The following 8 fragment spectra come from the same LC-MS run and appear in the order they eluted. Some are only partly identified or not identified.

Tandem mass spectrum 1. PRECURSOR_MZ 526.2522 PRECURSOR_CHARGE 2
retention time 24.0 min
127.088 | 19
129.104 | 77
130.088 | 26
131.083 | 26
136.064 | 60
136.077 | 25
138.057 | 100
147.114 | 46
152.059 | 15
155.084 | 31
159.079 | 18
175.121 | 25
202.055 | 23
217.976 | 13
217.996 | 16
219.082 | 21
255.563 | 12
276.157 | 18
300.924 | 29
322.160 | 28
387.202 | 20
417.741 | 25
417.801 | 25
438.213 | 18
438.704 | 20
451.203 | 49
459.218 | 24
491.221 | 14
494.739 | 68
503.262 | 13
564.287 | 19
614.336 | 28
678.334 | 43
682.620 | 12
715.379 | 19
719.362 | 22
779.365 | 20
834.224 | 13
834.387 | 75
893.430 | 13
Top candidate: ASNTNIEM(+15.99)R, firm
Molecular formula: C40H70N14O17S | Backbone bonds with an ion: 6 of 8 | Order not fixed by the main ion series: A1-S2, N3-T4
Identified fragments:
127.088 | 19 (?)
129.104 | 77 (?)
130.088 | 26 (?)
131.083 | 26 (a2)
136.064 | 60 (?)
136.077 | 25 (?)
138.057 | 100 (?)
147.114 | 46 (?)
152.059 | 15 (?)
155.084 | 31 (?)
159.079 | 18 (b2)
175.121 | 25 (y1)
202.055 | 23 (?)
217.976 | 13 (?)
217.996 | 16 (?)
219.082 | 21 (?)
255.563 | 12 (?)
276.157 | 18 (?)
300.924 | 29 (?)
322.160 | 28 (y2)
387.202 | 20 (y3-64)
417.741 | 25 (?)
417.801 | 25 (?)
438.213 | 18 (y7-18(2+))
438.704 | 20 (y7-17(2+))
451.203 | 49 (y3)
459.218 | 24 (?)
491.221 | 14 (?)
494.739 | 68 (?)
503.262 | 13 (?)
564.287 | 19 (y4)
614.336 | 28 (y5-64)
678.334 | 43 (y5)
682.620 | 12 (?)
715.379 | 19 (y6-64)
719.362 | 22 (?)
779.365 | 20 (?)
834.224 | 13 (?)
834.387 | 75 (?)
893.430 | 13 (y7)

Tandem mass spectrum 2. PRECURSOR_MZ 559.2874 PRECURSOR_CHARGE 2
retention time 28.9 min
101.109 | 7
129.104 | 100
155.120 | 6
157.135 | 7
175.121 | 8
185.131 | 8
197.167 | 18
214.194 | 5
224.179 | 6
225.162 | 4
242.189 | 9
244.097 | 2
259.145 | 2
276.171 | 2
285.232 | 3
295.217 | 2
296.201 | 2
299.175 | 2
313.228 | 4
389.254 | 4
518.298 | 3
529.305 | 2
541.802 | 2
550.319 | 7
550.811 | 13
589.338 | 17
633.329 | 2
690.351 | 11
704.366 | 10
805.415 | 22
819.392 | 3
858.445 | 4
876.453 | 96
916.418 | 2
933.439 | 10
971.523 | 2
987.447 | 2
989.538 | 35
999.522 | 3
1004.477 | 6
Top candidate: IANEGSEIER, good
Molecular formula: C45H76N14O19 | Backbone bonds with an ion: 6 of 9 | Order not fixed by the main ion series: S6-E9
Identified fragments:
101.109 | 7 (?)
129.104 | 100 (?)
155.120 | 6 (?)
157.135 | 7 (a2)
175.121 | 8 (y1)
185.131 | 8 (b2)
197.167 | 18 (?)
214.194 | 5 (?)
224.179 | 6 (?)
225.162 | 4 (?)
242.189 | 9 (?)
244.097 | 2 (?)
259.145 | 2 (?)
276.171 | 2 (?)
285.232 | 3 (?)
295.217 | 2 (?)
296.201 | 2 (?)
299.175 | 2 (b3)
313.228 | 4 (?)
389.254 | 4 (?)
518.298 | 3 (?)
529.305 | 2 (?)
541.802 | 2 (?)
550.319 | 7 (?)
550.811 | 13 (?)
589.338 | 17 (?)
633.329 | 2 (y5)
690.351 | 11 (y6)
704.366 | 10 (?)
805.415 | 22 (?)
819.392 | 3 (y7)
858.445 | 4 (?)
876.453 | 96 (?)
916.418 | 2 (y8-17)
933.439 | 10 (y8)
971.523 | 2 (?)
987.447 | 2 (y9-17)
989.538 | 35 (?)
999.522 | 3 (?)
1004.477 | 6 (y9)
Probable second peptide in the scan: KIATDAEITR, charge 2, m/z 559.32; its peaks: b2 (242.19); y2 (276.17); b3 (313.23); y3 (389.25); y4 (518.30); b5 (529.31); y5 (589.34); y6 (704.37); y7 (805.42); y8 (876.45); y9 (989.54)

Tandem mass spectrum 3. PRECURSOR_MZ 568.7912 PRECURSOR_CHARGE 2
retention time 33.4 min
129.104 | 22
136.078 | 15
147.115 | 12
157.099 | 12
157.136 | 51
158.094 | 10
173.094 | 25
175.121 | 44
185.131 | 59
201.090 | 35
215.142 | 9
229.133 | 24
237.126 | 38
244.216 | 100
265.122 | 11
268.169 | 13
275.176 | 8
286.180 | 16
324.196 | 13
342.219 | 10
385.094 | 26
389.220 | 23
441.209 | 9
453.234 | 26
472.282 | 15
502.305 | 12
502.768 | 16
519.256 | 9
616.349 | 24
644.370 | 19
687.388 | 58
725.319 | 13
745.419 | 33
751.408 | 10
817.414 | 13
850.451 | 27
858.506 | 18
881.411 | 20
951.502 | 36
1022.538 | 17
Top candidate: VGVGVMHYM(+15.99)K, tentative; alternatively VGVGVM(+15.99)HYMK, speculative
Identified fragments (first sequence):
129.104 | 22 (a2)
136.078 | 15 (Imm-Y)
147.115 | 12 (y1)
157.099 | 12 (b2)
157.136 | 51 (?)
158.094 | 10 (?)
173.094 | 25 (?)
175.121 | 44 (?)
185.131 | 59 (?)
201.090 | 35 (?)
215.142 | 9 (?)
229.133 | 24 (?)
237.126 | 38 (?)
244.216 | 100 (?)
265.122 | 11 (?)
268.169 | 13 (?)
275.176 | 8 (?)
286.180 | 16 (?)
324.196 | 13 (?)
342.219 | 10 (?)
385.094 | 26 (?)
389.220 | 23 (?)
441.209 | 9 (y7(2+))
453.234 | 26 (?)
472.282 | 15 (?)
502.305 | 12 (?)
502.768 | 16 (?)
519.256 | 9 (y9(2+))
616.349 | 24 (?)
644.370 | 19 (?)
687.388 | 58 (?)
725.319 | 13 (y5)
745.419 | 33 (?)
751.408 | 10 (?)
817.414 | 13 (y7-64)
850.451 | 27 (?)
858.506 | 18 (?)
881.411 | 20 (y7)
951.502 | 36 (?)
1022.538 | 17 (?)
Probable second peptide in the scan: IATYANINQK, charge 2, m/z 568.32; its peaks: b2 (185.13); y2 (275.18); b3 (286.18); y3 (389.22); y4 (502.31); y5 (616.35); y6 (687.39); y7 (850.45); y8 (951.50); y9 (1022.54)

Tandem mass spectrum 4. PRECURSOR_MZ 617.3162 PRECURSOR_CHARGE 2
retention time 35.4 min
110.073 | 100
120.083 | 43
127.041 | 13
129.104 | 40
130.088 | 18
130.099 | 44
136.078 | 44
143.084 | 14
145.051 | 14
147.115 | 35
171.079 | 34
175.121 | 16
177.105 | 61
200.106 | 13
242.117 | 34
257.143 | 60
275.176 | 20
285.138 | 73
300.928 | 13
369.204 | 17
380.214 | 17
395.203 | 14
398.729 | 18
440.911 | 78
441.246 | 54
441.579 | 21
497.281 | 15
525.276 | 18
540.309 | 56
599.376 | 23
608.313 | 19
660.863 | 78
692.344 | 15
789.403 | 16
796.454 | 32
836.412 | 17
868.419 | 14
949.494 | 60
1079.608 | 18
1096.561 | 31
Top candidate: HFLDGDTTTVK, good
Molecular formula: C54H84N14O19 | Backbone bonds with an ion: 4 of 10 | Order not fixed by the main ion series: D4-V10
Identified fragments:
110.073 | 100 (Imm-H)
120.083 | 43 (Imm-F)
127.041 | 13 (?)
129.104 | 40 (y1-18)
130.088 | 18 (y1-17)
130.099 | 44 (?)
136.078 | 44 (?)
143.084 | 14 (?)
145.051 | 14 (?)
147.115 | 35 (y1)
171.079 | 34 (?)
175.121 | 16 (?)
177.105 | 61 (?)
200.106 | 13 (?)
242.117 | 34 (?)
257.143 | 60 (a2)
275.176 | 20 (?)
285.138 | 73 (b2)
300.928 | 13 (?)
369.204 | 17 (?)
380.214 | 17 (b3-18)
395.203 | 14 (?)
398.729 | 18 (?)
440.911 | 78 (?)
441.246 | 54 (?)
441.579 | 21 (?)
497.281 | 15 (?)
525.276 | 18 (?)
540.309 | 56 (?)
599.376 | 23 (?)
608.313 | 19 (precursor-18(2+))
660.863 | 78 (?)
692.344 | 15 (?)
789.403 | 16 (?)
796.454 | 32 (?)
836.412 | 17 (y8)
868.419 | 14 (?)
949.494 | 60 (y9)
1079.608 | 18 (?)
1096.561 | 31 (y10)

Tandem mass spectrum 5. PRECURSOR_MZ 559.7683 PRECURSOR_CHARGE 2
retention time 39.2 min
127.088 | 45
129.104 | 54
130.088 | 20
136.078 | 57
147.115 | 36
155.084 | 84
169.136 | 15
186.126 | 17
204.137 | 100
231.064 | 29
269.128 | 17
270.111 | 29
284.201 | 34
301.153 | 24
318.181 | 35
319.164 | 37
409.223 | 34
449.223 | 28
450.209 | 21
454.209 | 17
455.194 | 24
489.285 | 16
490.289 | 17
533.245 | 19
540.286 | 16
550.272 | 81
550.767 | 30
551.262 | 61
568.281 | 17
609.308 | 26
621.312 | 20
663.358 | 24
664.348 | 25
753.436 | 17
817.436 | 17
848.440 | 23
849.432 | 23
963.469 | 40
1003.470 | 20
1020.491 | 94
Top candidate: DDAPVDALM(+15.99)R, good
Molecular formula: C45H75N13O18S | Backbone bonds with an ion: 3 of 9 | Order not fixed by the main ion series: P4-V5, D6-R10
Identified fragments:
127.088 | 45 (?)
129.104 | 54 (?)
130.088 | 20 (?)
136.078 | 57 (?)
147.115 | 36 (?)
155.084 | 84 (?)
169.136 | 15 (?)
186.126 | 17 (?)
204.137 | 100 (?)
231.064 | 29 (b2)
269.128 | 17 (?)
270.111 | 29 (?)
284.201 | 34 (?)
301.153 | 24 (?)
318.181 | 35 (?)
319.164 | 37 (?)
409.223 | 34 (y7(2+))
449.223 | 28 (?)
450.209 | 21 (?)
454.209 | 17 (?)
455.194 | 24 (?)
489.285 | 16 (?)
490.289 | 17 (?)
533.245 | 19 (?)
540.286 | 16 (?)
550.272 | 81 (?)
550.767 | 30 (precursor-18(2+))
551.262 | 61 (precursor-17(2+))
568.281 | 17 (?)
609.308 | 26 (?)
621.312 | 20 (y5)
663.358 | 24 (?)
664.348 | 25 (?)
753.436 | 17 (y7-64)
817.436 | 17 (y7)
848.440 | 23 (?)
849.432 | 23 (?)
963.469 | 40 (?)
1003.470 | 20 (?)
1020.491 | 94 (?)

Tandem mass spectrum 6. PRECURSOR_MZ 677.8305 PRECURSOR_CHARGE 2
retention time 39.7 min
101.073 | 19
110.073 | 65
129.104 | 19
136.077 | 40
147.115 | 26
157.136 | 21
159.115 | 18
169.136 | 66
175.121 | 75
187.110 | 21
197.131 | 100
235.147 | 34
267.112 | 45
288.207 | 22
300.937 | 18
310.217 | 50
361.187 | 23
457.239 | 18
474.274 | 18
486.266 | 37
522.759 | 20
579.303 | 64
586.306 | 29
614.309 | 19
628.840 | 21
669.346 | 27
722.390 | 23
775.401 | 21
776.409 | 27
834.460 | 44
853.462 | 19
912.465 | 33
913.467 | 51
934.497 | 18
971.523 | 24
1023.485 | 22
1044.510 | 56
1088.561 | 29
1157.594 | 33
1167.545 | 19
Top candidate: VSGSGDETFIEGR with an M+1 precursor, good
Molecular formula: C56H88N16O23 | Backbone bonds with an ion: 6 of 12 | Order not fixed by the main ion series: V1-S2, G3-S4, G5-E7, T8-F9, E11-G12
Identified fragments:
101.073 | 19 (?)
110.073 | 65 (?)
129.104 | 19 (?)
136.077 | 40 (?)
147.115 | 26 (?)
157.136 | 21 (?)
159.115 | 18 (a2)
169.136 | 66 (?)
175.121 | 75 (y1)
187.110 | 21 (b2)
197.131 | 100 (?)
235.147 | 34 (?)
267.112 | 45 (?)
288.207 | 22 (?)
300.937 | 18 (?)
310.217 | 50 (?)
361.187 | 23 (y3)
457.239 | 18 (y4-17)
474.274 | 18 (y4)
486.266 | 37 (?)
522.759 | 20 (?)
579.303 | 64 (?)
586.306 | 29 (?)
614.309 | 19 (?)
628.840 | 21 (?)
669.346 | 27 (?)
722.390 | 23 (y6)
775.401 | 21 (?)
776.409 | 27 (?)
834.460 | 44 (?)
853.462 | 19 (?)
912.465 | 33 (?)
913.467 | 51 (?)
934.497 | 18 (?)
971.523 | 24 (?)
1023.485 | 22 (y9)
1044.510 | 56 (?)
1088.561 | 29 (?)
1157.594 | 33 (?)
1167.545 | 19 (y11)

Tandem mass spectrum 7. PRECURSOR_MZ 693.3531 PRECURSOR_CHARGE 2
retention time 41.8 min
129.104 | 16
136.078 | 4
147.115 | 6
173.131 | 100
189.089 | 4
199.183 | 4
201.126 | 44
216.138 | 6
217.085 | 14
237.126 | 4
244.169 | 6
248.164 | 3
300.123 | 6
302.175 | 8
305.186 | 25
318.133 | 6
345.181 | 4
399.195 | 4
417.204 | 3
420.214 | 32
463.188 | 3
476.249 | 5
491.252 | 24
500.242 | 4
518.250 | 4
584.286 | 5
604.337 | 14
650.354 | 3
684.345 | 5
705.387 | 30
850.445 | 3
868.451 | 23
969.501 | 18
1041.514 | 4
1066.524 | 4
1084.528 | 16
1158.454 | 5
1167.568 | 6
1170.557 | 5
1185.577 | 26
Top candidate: SKEFWTAEYPK, good
Molecular formula: C66H92N14O19 | Backbone bonds with an ion: 4 of 10 | Order not fixed by the main ion series: S1-K2, F4-Y9
Identified fragments:
129.104 | 16 (y1-18)
136.078 | 4 (Imm-Y)
147.115 | 6 (y1)
173.131 | 100 (?)
189.089 | 4 (?)
199.183 | 4 (?)
201.126 | 44 (?)
216.138 | 6 (b2)
217.085 | 14 (?)
237.126 | 4 (?)
244.169 | 6 (y2)
248.164 | 3 (?)
300.123 | 6 (?)
302.175 | 8 (?)
305.186 | 25 (?)
318.133 | 6 (?)
345.181 | 4 (b3)
399.195 | 4 (?)
417.204 | 3 (b7-17(2+))
420.214 | 32 (?)
463.188 | 3 (?)
476.249 | 5 (?)
491.252 | 24 (?)
500.242 | 4 (?)
518.250 | 4 (?)
584.286 | 5 (?)
604.337 | 14 (?)
650.354 | 3 (?)
684.345 | 5 (precursor-18(2+))
705.387 | 30 (?)
850.445 | 3 (?)
868.451 | 23 (?)
969.501 | 18 (?)
1041.514 | 4 (y8)
1066.524 | 4 (?)
1084.528 | 16 (?)
1158.454 | 5 (?)
1167.568 | 6 (?)
1170.557 | 5 (y9)
1185.577 | 26 (?)

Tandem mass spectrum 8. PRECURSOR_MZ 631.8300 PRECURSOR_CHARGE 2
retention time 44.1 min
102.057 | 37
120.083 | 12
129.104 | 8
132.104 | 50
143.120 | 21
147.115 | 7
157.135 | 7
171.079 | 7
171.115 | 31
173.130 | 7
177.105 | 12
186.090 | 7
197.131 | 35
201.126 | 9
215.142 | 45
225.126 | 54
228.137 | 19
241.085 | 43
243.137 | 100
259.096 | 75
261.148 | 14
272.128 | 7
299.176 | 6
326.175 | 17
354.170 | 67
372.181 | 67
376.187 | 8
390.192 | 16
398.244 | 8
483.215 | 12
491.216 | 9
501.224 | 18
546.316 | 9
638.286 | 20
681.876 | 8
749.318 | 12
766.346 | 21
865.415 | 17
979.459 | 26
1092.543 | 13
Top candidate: VALNVQFDNDK, firm
Molecular formula: C55H87N15O19 | Backbone bonds with an ion: 8 of 10 | Order not fixed by the main ion series: V1-A2, N9-D10
Identified fragments:
102.057 | 37 (?)
120.083 | 12 (Imm-F)
129.104 | 8 (y1-18)
132.104 | 50 (?)
143.120 | 21 (a2)
147.115 | 7 (y1)
157.135 | 7 (?)
171.079 | 7 (?)
171.115 | 31 (b2)
173.130 | 7 (?)
177.105 | 12 (?)
186.090 | 7 (?)
197.131 | 35 (?)
201.126 | 9 (?)
215.142 | 45 (?)
225.126 | 54 (?)
228.137 | 19 (?)
241.085 | 43 (?)
243.137 | 100 (?)
259.096 | 75 (?)
261.148 | 14 (?)
272.128 | 7 (?)
299.176 | 6 (internal-ALN)
326.175 | 17 (?)
354.170 | 67 (?)
372.181 | 67 (?)
376.187 | 8 (y3)
390.192 | 16 (?)
398.244 | 8 (b4)
483.215 | 12 (?)
491.216 | 9 (y4)
501.224 | 18 (?)
546.316 | 9 (?)
638.286 | 20 (y5)
681.876 | 8 (?)
749.318 | 12 (y6-17)
766.346 | 21 (y6)
865.415 | 17 (y7)
979.459 | 26 (y8)
1092.543 | 13 (y9)

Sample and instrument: Recorded for this sample: material: bacterial cells; medium: meat simulation medium; time: exponential growth phase. Digest: trypsin. MS2 spectra: HCD, acquired on Q Exactive HF-X.